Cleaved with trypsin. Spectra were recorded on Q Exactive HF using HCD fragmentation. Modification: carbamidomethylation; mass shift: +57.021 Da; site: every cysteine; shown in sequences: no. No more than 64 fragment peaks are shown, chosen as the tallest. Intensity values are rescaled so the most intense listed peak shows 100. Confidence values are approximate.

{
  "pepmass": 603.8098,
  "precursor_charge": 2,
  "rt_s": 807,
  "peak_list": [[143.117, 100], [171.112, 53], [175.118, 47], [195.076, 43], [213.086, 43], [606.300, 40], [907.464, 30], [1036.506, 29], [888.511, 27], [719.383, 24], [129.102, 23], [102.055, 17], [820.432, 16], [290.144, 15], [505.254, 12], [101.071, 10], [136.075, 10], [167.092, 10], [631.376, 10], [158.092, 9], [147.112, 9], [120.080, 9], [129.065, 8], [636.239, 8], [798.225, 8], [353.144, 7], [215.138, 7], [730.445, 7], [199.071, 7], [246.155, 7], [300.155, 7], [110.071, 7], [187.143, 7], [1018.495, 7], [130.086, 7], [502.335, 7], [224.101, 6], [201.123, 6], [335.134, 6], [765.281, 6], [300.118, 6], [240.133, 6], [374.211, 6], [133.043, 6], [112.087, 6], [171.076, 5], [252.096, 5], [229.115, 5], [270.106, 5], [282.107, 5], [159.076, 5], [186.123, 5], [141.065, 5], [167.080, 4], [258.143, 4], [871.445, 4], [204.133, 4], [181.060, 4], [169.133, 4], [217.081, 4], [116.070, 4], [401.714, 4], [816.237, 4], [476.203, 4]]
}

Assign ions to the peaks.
{"Imm-Q": 101.071, "Imm-E": 102.055, "Imm-R-NH3": 112.087, "a2": 143.117, "y1-NH3": 158.092, "b2": 171.112, "y1": 175.118, "int TI-CO": 187.143, "int ES-H2O": 199.071, "int TI": 215.138, "int ES": 217.081, "y2": 246.155, "b3": 300.155, "y3": 374.211, "y7-H2O^2+": 401.714, "y4": 505.254, "y5": 606.300, "y6": 719.383, "y7": 820.432, "y8": 907.464, "y9-H2O": 1018.495, "y9": 1036.506}

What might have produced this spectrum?
AVESTITMQAR
Posterior probability: 0.99

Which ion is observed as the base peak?
Ion: a2. m/z: 143.117. Corresponds to the first 2 residues (AV), charge 1+, minus CO.

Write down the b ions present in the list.
b2 and b3.

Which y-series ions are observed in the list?
y1, y2, y3, y4, y5, y6, y7, y8 and y9.